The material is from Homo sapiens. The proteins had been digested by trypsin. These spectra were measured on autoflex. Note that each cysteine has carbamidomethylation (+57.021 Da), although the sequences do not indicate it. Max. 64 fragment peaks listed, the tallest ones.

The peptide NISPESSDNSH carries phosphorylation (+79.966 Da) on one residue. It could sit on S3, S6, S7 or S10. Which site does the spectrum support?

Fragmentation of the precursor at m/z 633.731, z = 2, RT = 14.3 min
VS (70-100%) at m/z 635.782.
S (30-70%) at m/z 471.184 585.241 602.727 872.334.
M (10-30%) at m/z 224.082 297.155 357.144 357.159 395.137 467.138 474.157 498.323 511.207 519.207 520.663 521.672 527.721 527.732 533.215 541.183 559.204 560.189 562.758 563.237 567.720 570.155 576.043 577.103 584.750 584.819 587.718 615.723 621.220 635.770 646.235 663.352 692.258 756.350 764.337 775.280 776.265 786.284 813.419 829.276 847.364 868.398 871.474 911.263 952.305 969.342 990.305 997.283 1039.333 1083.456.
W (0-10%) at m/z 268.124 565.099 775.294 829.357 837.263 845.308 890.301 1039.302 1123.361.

Assigned site S3: NIS(ph)PESSDNSH. The ions b3 at 395.137, b5 at 621.220 and y8 at 872.334 fit S3 and not S6. Evidence: b3 at 395.137, b5 at 621.220 and y8 at 872.334. Fits S3. Does not fit S7. What is seen for b3 at 395.137, b5 at 621.220 and y8 at 872.334 fits S3 and does not fit S10.

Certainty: near certain
Peak assignments:
471.184	y9-98^2+
872.334	y8
567.720	y10-18^2+
621.220	b5
584.750	parent-98^2+
395.137	b3
775.280	y7
527.721	y10-98^2+
297.155	b3-98
646.235	y6
1039.333	y9
357.159	y3
559.204	y5